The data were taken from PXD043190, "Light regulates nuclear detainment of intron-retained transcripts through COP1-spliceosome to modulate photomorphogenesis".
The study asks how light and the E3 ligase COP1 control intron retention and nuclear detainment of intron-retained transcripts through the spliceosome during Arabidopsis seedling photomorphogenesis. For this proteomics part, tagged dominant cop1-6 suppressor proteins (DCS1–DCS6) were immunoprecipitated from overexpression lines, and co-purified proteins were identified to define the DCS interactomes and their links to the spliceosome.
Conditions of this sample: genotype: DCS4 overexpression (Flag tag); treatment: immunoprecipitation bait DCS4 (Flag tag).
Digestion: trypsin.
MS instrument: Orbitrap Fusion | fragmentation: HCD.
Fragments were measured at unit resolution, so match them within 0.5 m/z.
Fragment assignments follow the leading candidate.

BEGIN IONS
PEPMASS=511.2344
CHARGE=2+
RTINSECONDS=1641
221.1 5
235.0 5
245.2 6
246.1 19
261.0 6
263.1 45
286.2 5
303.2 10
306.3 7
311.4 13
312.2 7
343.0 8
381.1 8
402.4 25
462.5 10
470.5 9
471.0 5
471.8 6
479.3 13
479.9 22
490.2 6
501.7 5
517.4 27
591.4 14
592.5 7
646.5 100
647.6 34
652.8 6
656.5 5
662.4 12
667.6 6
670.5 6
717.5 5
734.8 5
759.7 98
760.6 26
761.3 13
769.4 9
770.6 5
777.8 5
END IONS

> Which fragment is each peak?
[(303.2, "y_2 +QR"), (402.4, "y_3 +V"), (517.4, "y_4 +D"), (646.5, "y_5 +E"), (759.7, "y_6 +I"), (263.1, "b_2 +DM[Oxidation]"), (286.2, "y_2-NH3"), (245.2, "b_2-H2O"), (235.0, "a_2"), (647.6, "y_5 M+1"), (760.6, "y_6 M+1")]

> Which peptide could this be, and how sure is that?
* DM[Oxidation]IEDVQR [99%]